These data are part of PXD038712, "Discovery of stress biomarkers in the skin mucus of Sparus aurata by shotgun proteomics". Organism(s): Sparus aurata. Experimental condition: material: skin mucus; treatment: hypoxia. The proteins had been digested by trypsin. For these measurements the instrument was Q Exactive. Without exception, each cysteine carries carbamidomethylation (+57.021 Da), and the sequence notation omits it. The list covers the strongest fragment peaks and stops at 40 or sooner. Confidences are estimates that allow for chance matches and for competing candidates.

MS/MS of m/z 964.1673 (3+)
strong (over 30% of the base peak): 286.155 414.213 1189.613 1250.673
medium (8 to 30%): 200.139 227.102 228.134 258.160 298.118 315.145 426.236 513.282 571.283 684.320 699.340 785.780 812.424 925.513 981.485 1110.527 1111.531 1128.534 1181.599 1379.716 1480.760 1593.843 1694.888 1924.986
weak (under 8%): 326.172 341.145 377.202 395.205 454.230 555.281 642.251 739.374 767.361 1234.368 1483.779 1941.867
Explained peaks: y3+ +TEK = 377.202, y5+ +GH = 571.283, y6+ +Q = 699.340, y7+ +L = 812.424, y8+ +I = 925.513, y11+ +PEV = 1250.673, y12+ +E = 1379.716, y13+ +T = 1480.760, y14+ +L = 1593.843, y15+ +T = 1694.888, y17+ +TE = 1924.986, y22++ = 1189.613, b2+ +VW = 286.155, b3+ +Q = 414.213, b4+ +V = 513.282, b6+ +PE = 739.374, a2+ = 258.160, int QV-CO = 200.139, int PE = 227.102, int QV = 228.134, int WQ = 315.145, int VPE = 326.172, int PEGG = 341.145, int QVPE = 454.230, int PEGGLT = 555.281
Sequences that fit:
#1 VWQVPEGGLTETLTEPEVILQGHTEK	99%
Modifications: none
Formula: C129H204N32O43
Calculated monoisotopic mass: 2889.4760 Da
Explained intensity: 80%
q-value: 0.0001
Source protein: Coronin (CORO7, A0A671Y994)
Species: Sparus aurata
Residues whose order the peaks leave open: V1-W2, P5-E6, G7-L9, T10-E11, P16-V18, G22-H23, T24-K26